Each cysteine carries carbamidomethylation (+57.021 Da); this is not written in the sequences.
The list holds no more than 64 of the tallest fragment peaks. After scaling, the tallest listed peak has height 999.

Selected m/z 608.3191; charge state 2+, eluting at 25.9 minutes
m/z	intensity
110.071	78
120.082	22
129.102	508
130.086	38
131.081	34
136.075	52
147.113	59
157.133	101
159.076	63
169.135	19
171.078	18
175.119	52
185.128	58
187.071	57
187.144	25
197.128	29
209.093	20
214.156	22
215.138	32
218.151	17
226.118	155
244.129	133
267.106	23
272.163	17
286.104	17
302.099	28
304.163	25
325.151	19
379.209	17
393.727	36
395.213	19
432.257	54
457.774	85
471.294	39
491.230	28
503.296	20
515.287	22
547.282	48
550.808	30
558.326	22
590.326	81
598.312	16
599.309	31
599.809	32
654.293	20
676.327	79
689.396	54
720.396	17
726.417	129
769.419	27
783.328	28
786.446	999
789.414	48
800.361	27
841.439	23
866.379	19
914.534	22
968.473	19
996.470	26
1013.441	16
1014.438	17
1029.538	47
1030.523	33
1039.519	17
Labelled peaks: {"175.12": "y1", "503.30": "y4", "590.33": "y5", "689.40": "y6", "786.45": "y7", "393.73": "y7 2+", "914.53": "y8", "457.77": "y8 2+", "515.29": "y9 2+", "550.81": "y10 2+", "187.07": "b2", "302.10": "b3", "769.42": "y7-NH3", "159.08": "a2", "599.31": "parent-H2O 2+", "599.81": "parent-NH3 2+", "169.14": "int. PV-CO", "197.13": "int. PV", "244.13": "int. DK"}
Match: DADKPVSSQLR
Confidence: firm, 99%
Monoisotopic mass: 1214.6255 Da | Mass error: -1.5 ppm | Cleavages seen: 8 of 10

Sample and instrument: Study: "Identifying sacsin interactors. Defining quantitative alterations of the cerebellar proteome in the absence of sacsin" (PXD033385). The study covers Homo sapiens and Mus musculus. Sample details: strain: C57BL/6; material: cerebellum; genotype: wild type; extract: whole tissue lysate (8 M urea); method: Orbitrap Exploris 480. The sample was digested using trypsin. These are HCD spectra.